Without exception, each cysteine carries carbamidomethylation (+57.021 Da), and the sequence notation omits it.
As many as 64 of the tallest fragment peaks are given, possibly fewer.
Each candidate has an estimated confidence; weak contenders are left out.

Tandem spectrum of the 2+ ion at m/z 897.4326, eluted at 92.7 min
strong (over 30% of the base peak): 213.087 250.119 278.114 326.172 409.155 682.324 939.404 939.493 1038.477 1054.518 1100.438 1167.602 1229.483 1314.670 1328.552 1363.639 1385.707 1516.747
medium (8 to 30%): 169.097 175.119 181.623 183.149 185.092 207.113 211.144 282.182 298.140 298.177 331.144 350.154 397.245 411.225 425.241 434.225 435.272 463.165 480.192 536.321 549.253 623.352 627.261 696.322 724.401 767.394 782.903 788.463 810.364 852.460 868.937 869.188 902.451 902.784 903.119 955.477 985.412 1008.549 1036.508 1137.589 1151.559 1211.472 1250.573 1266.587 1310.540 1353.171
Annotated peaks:
mz,ion
175.12,y1
250.12,a2
278.11,b2
350.15,int MAF
409.16,b3
435.27,y3
463.17,b4-NH3
480.19,b4
536.32,y4
623.35,y5
627.26,b5
724.40,y6
852.46,y7
939.49,y8
1036.51,y9-H2O
1054.52,y9
1167.60,y10
1314.67,y11
1385.71,y12
1516.75,y13
Best match: NYMAFLDSQTSTFIR, firm, 99%
Modifications: none | Intensity explained: 46% | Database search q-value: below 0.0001 | From protein: Elongator complex protein 1 (Elp1, G3H9F5) | Location: 1119-1133 | Observed mass: 1792.851 Da | Stretches of unproven order: N1-Y2, F13-I14
Further peaks fit a co-eluting peptide: APLATGEDDDDEVPDLVENFDEASK (3+), giving b2 169.10, b3 282.18, y4 434.23, y5 549.25, y6 696.32, y7 810.36, y8 939.40, b10 985.41, y9 1038.48, b11 1100.44, y10 1151.56, b12 1229.48, y11 1266.59, b13 1328.55, y12 1363.64

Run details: The sample is from Cricetulus griseus. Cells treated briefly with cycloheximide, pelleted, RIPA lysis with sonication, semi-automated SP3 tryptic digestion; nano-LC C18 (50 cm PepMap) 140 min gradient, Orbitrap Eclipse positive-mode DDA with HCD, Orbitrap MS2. The sample: strain: CHO-K1GS (non-antibody producing); material: cell pellet; medium: CD FortiCHO with 4 mM L-glutamine; treatment: cycloheximide before harvest; dose: 100 µg/ml for 5 min; time: 96 h (exponential phase). Protease: trypsin. Mass spectrometer: Orbitrap Eclipse. Fragmentation method: HCD.